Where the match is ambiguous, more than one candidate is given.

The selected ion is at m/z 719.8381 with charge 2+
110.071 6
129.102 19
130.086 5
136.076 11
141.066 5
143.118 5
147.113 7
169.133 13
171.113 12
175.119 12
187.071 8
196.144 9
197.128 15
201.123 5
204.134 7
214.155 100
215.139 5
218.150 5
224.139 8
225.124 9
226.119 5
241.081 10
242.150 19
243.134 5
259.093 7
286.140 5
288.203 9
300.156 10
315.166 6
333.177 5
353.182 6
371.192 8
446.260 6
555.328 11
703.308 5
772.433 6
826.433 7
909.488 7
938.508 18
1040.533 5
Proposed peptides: {"(+57.02)-ALEESNYELEGK": 0.70}
Neutral mass: 1437.662 Da
Assigned peaks:
110.071 6 ?
129.102 19 y1-H2O
130.086 5 y1-NH3
136.076 11 Y immonium
141.066 5 ?
143.118 5 ?
147.113 7 y1
169.133 13 ?
171.113 12 ?
175.119 12 ?
187.071 8 int(EG)
196.144 9 ?
197.128 15 ?
201.123 5 ?
204.134 7 y2
214.155 100 a2
215.139 5 int(LE-CO)
218.150 5 ?
224.139 8 b2-H2O
225.124 9 int(LE-H2O)
226.119 5 ?
241.081 10 int(EE-H2O)
242.150 19 b2
243.134 5 int(LE)
259.093 7 int(EE)
286.140 5 ?
288.203 9 ?
300.156 10 int(LEG)
315.166 6 y3-H2O
333.177 5 y3
353.182 6 b3-H2O
371.192 8 b3
446.260 6 y4
555.328 11 ?
703.308 5 ?
772.433 6 ?
826.433 7 ?
909.488 7 ?
938.508 18 ?
1040.533 5 ?

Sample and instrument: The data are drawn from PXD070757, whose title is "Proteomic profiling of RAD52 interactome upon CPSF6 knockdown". Taxon: Homo sapiens. Conditions of this sample: strain: HEK293T; material: cells; genotype: control shRNA; treatment: RAD52-FLAG bait; extract: anti-FLAG immunoprecipitation. The protein sample was treated with trypsin for digestion. Spectra from Q Exactive, fragmentation method HCD.